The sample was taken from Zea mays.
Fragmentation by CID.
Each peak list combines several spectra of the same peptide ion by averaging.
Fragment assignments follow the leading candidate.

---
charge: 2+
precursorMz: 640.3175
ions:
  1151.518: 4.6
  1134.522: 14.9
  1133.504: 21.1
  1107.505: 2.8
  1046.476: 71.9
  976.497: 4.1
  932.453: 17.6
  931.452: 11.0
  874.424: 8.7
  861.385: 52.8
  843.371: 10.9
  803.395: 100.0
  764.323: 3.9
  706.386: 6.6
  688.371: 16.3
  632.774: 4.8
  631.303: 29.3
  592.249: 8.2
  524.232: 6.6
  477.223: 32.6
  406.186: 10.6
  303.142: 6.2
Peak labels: [(406.186, "y4"), (477.223, "y5"), (592.249, "y6"), (764.323, "y8"), (861.385, "y9"), (688.371, "b6"), (803.395, "b7"), (874.424, "b8"), (931.452, "b9"), (1046.476, "b10"), (1133.504, "b11"), (843.371, "y9-H2O"), (631.303, "precursor-H2O^2"), (1134.522, "b11+i")]
Candidates, best first: {"VYRPTADAGDSK": 0.99}
Mods: none | Calculated mass: 1278.6204 Da | Share of listed intensity explained: 88%